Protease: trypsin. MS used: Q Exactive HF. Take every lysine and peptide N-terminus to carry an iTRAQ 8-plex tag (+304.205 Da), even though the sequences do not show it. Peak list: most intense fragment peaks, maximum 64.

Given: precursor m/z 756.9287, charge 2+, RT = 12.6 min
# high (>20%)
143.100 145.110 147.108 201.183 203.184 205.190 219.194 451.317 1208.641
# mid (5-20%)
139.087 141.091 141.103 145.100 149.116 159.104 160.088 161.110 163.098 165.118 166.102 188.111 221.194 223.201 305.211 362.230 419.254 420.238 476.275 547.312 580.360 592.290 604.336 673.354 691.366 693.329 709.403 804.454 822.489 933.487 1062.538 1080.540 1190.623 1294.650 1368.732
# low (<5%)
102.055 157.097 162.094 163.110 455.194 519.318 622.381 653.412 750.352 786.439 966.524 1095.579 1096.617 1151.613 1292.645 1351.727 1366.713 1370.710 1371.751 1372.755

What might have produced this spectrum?
GGGAGSLEEK (99%)

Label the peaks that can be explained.
y1 (451.317) | y2 (580.360) | y3 (709.403) | y4 (822.489) | y6 (966.524) | y9 (1151.613) | b1 (362.230) | b2 (419.254) | b3 (476.275) | b4 (547.312) | b5 (604.336) | b6 (691.366) | b7 (804.454) | b8 (933.487) | b9 (1062.538) | b6-H2O (673.354) | b7-H2O (786.439) | a4 (519.318) | imm E (102.055) | tag ion (305.211)

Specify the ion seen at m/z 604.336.
That's b5 at m/z 604.336, in other words the first 5 residues (GGGAG), charge 1+.

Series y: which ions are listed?
y1, y2, y3, y4, y6 and y9.

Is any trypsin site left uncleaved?
None.

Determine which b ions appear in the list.
b1, b2, b3, b4, b5, b6, b7, b8 and b9.